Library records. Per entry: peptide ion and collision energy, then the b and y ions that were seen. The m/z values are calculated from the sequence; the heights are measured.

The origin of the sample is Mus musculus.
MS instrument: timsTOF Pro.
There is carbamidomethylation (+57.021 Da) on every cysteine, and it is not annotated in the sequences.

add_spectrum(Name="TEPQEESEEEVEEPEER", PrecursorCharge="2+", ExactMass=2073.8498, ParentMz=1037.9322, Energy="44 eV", peak_mz=np.array([456.209, 530.257, 585.251, 659.299, 714.294, 788.342, 801.326, 887.411, 1016.453, 1059.411]), int=np.array([25, 72, 24, 84, 100, 44, 25, 75, 56, 12]), annotation=["b4", "y4", "b5", "y5", "b6", "y6", "b7", "y7", "y8", "b9"])

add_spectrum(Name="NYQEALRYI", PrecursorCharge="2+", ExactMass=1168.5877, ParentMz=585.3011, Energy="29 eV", peak_mz=np.array([295.165, 406.172, 451.266, 535.215, 564.350, 606.252, 635.388, 719.336, 764.430, 875.437, 892.489, 1038.500, 1055.552]), int=np.array([21, 28, 19, 23, 49, 18, 56, 6, 100, 32, 96, 17, 19]), annotation=["y2", "b3", "y3", "b4", "y4", "b5", "y5", "b6", "y6", "b7", "y7", "b8", "y8"])

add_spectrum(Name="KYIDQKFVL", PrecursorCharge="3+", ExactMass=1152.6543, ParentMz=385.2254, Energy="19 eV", peak_mz=np.array([405.250, 462.253, 506.334, 511.787, 513.287, 520.277, 634.392, 648.335, 776.430, 923.499]), int=np.array([19, 100, 19, 70, 83, 64, 56, 38, 46, 61]), annotation=["b3", "b7²⁺", "y4", "b8²⁺", "y8²⁺", "b4", "y5", "b5", "b6", "b7"])

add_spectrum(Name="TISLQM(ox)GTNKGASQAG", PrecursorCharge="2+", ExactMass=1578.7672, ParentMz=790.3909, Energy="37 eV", peak_mz=np.array([362.167, 490.226, 543.314, 618.321, 732.363, 747.371, 833.411, 848.418, 890.433, 962.461, 1037.468, 1090.556]), int=np.array([62, 44, 100, 81, 58, 37, 91, 77, 77, 51, 57, 51]), annotation=["y4", "y6", "b5", "y7", "y8", "b7", "y9", "b8", "y10", "b9", "y11", "b10"])

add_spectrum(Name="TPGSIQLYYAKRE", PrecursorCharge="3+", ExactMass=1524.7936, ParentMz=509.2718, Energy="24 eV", peak_mz=np.array([304.162, 415.214, 432.257, 456.245, 471.756, 503.294, 535.785, 584.304, 592.327, 635.843, 664.354, 666.357, 697.388, 712.880, 829.420, 860.451, 942.504, 1070.563]), int=np.array([14, 43, 16, 12, 62, 52, 40, 25, 53, 57, 100, 61, 53, 50, 42, 22, 18, 6]), annotation=["y2", "y6²⁺", "y3", "b5", "y7²⁺", "y4", "y8²⁺", "b6", "y9²⁺", "y10²⁺", "y11²⁺", "y5", "b7", "y12²⁺", "y6", "b8", "y7", "y8"])

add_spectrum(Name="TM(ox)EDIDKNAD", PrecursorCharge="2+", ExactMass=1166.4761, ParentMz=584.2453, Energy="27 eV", peak_mz=np.array([378.133, 447.220, 493.160, 562.247, 606.244, 675.331, 790.358, 849.366, 919.400, 963.409, 1066.436]), int=np.array([57, 100, 29, 58, 43, 48, 46, 45, 45, 55, 32]), annotation=["b3", "y4", "b4", "y5", "b5", "y6", "y7", "b7", "y8", "b8", "y9"])

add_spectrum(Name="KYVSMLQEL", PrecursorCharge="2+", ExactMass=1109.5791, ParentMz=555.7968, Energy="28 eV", peak_mz=np.array([389.203, 391.234, 478.266, 502.287, 609.307, 633.328, 720.360, 722.391, 819.428, 850.449, 979.492]), int=np.array([27, 50, 44, 23, 73, 12, 20, 100, 9, 76, 34]), annotation=["y3", "b3", "b4", "y4", "b5", "y5", "y6", "b6", "y7", "b7", "b8"])

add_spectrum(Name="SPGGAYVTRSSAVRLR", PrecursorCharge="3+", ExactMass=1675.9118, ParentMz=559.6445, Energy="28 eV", peak_mz=np.array([299.135, 370.172, 444.304, 445.230, 523.315, 533.235, 543.373, 572.849, 632.304, 654.381, 689.899, 695.365, 718.410, 746.921, 751.907, 788.474, 795.447]), int=np.array([25, 32, 18, 22, 29, 17, 7, 47, 15, 28, 49, 24, 57, 100, 21, 11, 31]), annotation=["b4", "b5", "y3", "b9²⁺", "y9²⁺", "b6", "y4", "y10²⁺", "b7", "y11²⁺", "y12²⁺", "b14²⁺", "y13²⁺", "y14²⁺", "b15²⁺", "y7", "y15²⁺"])

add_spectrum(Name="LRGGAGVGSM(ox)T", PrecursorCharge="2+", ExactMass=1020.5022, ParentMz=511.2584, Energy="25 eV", peak_mz=np.array([354.133, 455.272, 512.294, 611.362, 668.384, 755.416, 902.451]), int=np.array([79, 100, 62, 83, 58, 59, 22]), annotation=["y3", "b5", "b6", "b7", "b8", "b9", "b10"])

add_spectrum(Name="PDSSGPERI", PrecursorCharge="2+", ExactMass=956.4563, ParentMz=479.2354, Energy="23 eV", peak_mz=np.array([300.119, 444.173, 514.298, 571.320, 658.352, 670.268, 745.384, 860.411]), int=np.array([38, 32, 37, 64, 39, 47, 100, 90]), annotation=["b3", "b5", "y4", "y5", "y6", "b7", "y7", "y8"])